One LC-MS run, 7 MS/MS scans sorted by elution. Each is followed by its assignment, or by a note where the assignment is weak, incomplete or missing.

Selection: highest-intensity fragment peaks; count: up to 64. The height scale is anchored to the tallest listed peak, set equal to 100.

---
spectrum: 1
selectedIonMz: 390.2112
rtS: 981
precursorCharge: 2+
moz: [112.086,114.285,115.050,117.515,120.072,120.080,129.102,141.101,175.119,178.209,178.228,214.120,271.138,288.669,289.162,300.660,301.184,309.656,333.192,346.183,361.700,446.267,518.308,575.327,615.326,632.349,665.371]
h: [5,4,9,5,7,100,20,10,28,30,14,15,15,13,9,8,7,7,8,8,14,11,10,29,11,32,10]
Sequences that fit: no confident match

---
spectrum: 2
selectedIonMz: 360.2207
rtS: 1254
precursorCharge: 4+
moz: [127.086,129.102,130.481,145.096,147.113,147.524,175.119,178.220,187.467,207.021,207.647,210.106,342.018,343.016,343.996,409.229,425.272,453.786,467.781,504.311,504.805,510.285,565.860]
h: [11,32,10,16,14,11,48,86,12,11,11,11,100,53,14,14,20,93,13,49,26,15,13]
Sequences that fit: no reliable match

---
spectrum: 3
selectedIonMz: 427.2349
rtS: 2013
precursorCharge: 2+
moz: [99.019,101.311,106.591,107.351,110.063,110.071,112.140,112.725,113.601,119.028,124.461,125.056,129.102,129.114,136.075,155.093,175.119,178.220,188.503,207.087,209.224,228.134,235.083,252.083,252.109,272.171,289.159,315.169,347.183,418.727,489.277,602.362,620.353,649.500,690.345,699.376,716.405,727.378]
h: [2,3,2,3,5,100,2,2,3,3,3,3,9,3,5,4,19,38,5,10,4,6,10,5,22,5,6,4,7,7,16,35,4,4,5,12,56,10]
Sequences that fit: {"HNLSLNR": "90%"}
Molecular formula: C35H60N14O11
Calculated mass: 852.4566 Da
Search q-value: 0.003
Marked peaks:
* 110.07 = H immonium
* 129.11 = R immonium
* 175.12 = y1
* 228.13 = int(NL)
* 235.08 = b2-NH3
* 252.11 = b2
* 289.16 = y2
* 347.18 = b3-H2O
* 418.73 = precursor-NH3²⁺
* 489.28 = y4
* 602.36 = y5
* 699.38 = y6-NH3
* 716.41 = y6

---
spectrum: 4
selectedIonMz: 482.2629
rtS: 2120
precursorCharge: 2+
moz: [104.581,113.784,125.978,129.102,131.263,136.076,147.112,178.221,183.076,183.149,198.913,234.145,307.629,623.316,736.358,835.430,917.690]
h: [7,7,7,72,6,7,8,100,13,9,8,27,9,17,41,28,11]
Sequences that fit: {"KVMELESK": "90%"}
Molecular formula: C41H74N10O14S
Calculated mass: 962.5107 Da
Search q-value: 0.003
Marked peaks:
* 129.10 = y1-H2O
* 147.11 = y1
* 234.15 = y2
* 736.36 = y6
* 835.43 = y7

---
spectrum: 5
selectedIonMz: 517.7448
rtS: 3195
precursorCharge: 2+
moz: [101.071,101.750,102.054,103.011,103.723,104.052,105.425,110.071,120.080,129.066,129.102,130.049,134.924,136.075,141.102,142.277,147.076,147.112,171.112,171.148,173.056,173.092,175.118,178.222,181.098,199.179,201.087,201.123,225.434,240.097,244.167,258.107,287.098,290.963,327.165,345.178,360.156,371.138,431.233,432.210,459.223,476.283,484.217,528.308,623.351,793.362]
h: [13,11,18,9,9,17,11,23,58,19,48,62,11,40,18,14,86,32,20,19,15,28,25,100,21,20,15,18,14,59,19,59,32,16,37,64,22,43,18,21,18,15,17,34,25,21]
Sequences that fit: {"EQMLTSPTQ": "75%"}
Marked peaks:
* 101.07 = Q immonium
* 102.05 = a1
* 104.05 = M immonium
* 129.07 = y1-H2O
* 130.05 = y1-NH3
* 147.08 = y1
* 240.10 = b2-H2O
* 258.11 = b2
* 327.17 = y3-H2O
* 345.18 = y3
* 371.14 = b3-H2O
* 432.21 = y4
* 484.22 = b4-H2O

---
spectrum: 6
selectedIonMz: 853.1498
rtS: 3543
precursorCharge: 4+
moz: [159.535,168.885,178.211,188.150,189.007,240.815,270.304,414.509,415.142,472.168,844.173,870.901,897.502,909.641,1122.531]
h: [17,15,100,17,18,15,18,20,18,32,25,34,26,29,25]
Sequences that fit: unidentified

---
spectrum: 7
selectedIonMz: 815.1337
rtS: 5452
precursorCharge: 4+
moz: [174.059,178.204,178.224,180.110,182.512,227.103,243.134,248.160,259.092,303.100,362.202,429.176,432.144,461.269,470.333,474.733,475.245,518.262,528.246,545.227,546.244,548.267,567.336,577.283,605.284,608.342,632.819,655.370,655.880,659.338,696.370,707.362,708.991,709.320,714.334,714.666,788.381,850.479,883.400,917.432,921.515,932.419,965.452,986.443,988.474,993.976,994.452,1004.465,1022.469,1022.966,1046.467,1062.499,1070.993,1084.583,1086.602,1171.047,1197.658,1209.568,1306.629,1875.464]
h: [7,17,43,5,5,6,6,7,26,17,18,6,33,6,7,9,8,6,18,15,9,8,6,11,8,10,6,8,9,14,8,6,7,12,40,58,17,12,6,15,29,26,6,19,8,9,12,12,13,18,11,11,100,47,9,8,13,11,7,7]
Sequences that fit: not identified

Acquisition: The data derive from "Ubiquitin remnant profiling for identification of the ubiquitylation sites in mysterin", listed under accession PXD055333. The origin of the sample is Homo sapiens. The protease used was trypsin. The instrument in this experiment was Orbitrap Fusion Lumos; ions were fragmented by HCD.